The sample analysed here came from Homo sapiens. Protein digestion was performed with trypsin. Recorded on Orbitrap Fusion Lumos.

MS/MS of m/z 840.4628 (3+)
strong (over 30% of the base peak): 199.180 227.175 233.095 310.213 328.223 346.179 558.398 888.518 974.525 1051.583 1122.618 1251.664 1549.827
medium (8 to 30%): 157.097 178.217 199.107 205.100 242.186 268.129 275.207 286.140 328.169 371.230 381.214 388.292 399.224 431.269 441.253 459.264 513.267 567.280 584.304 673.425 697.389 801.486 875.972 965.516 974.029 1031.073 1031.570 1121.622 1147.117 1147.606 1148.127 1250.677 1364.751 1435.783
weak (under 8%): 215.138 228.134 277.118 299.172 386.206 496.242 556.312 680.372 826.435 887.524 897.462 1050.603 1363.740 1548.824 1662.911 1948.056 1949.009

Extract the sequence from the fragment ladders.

Precursor m/z 840.4628, charge 3+, neutral mass 2518.367 Da.

With water plus a proton (19.018) as the starting point, the y ladder from the C-terminus reads:
y2 275.207: +256.189 = perhaps K + K
y3 388.292: +113.085 = L/I
y5 558.398: +170.106 = maybe A + V, or G + L/I; order not shown
y6 673.425: +115.027 = perhaps D
y? 801.486: +128.061 = maybe Q, or A + G; order not shown
y? 888.518: +87.032 = S
y? 1051.583: +163.065 = Y
y? 1122.618: +71.035 = A
y? 1251.664: +129.046 = E
y? 1364.751: +113.087 = L/I
y? 1435.783: +71.032 = A
y? 1549.827: +114.044 = N
y? 1662.911: +113.084 = L/I
y? 1948.056: +285.145 = maybe E + R, or V + W; order not shown
From the final y ion to the full peptide (MH+): 571.32 = residues left unassigned

In the b series, reading runs from the N-terminus and begins at a proton (1.007):
b2 227.175: +226.168 = perhaps L/I + L/I
b3 328.223: +101.048 = T
b4 459.264: +131.041 = M

From b 459.264, y 1948.056 and the neutral mass: 113.06 = L/I

Reading, N- to C-terminus: (226.168 Da)TML(285.145 Da)LNALEAYS(128.061 Da)(115.027 Da)(170.106 Da)L(256.189 Da) (unresolved stretches are given as masses). L stands for leucine or isoleucine, which have the same mass.

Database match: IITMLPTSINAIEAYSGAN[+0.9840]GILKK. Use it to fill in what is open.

- II: calculated 226.168, observed 226.168
- PTS: calculated 285.132, observed 285.145
- GA: calculated 128.059, observed 128.061
- N[+0.9840]: calculated 115.027, observed 115.027
- GI: calculated 170.106, observed 170.106
- KK: calculated 256.190, observed 256.189
Total: 2518.372 Da calculated, 2518.367 Da from the precursor.

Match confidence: 0.99
Matched peaks: 199.107 = PT internal, 199.180 = a2, 205.100 = TM-28 internal, 215.138 = IT internal, 227.175 = b2, 228.134 = IN internal, 233.095 = TM internal, 242.186 = LK internal, 268.129 = PTS-18 internal, 275.207 = y2, 286.140 = PTS internal, 299.172 = INA internal, 310.213 = b3-18, 328.169 = ITM-18 internal, 328.223 = b3, 346.179 = ITM internal, 386.206 = SINA internal, 388.292 = y3, 399.224 = LPTS internal, 431.269 = a4, 441.253 = b4-18, 459.264 = b4, 513.267 = PTSIN internal, 558.398 = y5, 584.304 = PTSINA internal, 673.425 = y6, 801.486 = y8, 888.518 = y9, 965.516 = y19-18(2+), 974.525 = y19(2+), 1031.073 = y20(2+), 1031.570 = y20(2+)+i, 1051.583 = y10, 1122.618 = y11, 1147.117 = y22(2+), 1251.664 = y12, 1364.751 = y13, 1435.783 = y14, 1549.827 = y15, 1662.911 = y16, 1948.056 = y19